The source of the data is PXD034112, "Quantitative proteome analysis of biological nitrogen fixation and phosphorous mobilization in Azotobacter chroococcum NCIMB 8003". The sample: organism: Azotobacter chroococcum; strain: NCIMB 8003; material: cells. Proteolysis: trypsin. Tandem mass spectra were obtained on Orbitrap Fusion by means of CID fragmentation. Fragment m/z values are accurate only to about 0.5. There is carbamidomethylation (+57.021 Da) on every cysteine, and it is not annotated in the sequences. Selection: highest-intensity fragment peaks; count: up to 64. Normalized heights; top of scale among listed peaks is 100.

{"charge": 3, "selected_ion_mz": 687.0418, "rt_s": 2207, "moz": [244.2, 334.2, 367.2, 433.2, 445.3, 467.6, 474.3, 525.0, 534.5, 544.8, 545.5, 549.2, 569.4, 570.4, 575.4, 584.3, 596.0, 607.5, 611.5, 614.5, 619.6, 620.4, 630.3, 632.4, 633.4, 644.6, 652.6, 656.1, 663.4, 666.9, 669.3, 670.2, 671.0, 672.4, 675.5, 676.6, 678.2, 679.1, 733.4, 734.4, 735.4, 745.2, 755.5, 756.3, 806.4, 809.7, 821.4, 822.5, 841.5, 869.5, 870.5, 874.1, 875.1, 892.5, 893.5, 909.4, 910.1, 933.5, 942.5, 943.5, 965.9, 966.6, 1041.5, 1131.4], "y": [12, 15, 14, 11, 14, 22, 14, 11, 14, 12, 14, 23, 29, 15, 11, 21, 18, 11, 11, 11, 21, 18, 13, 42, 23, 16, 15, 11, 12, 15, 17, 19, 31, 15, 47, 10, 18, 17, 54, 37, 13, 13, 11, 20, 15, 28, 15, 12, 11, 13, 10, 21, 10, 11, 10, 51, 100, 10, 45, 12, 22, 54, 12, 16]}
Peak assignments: y5 474.3 | y6 575.4 | y7 632.4 | y8 733.4 | y10 933.5 | y10^2 467.6 | y11^2 525.0 | y13^2 596.0 | y14^2 652.6 | y16^2 745.2 | y17^2 809.7 | y18^2 874.1 | y19^2 909.4 | b7 756.3 | b8 869.5 | b12^2 607.5
Hits:
  KIAEENAIAADSITGTGKGGR: 0.50
  KIAEENALAADSITGTGKGGR: 0.50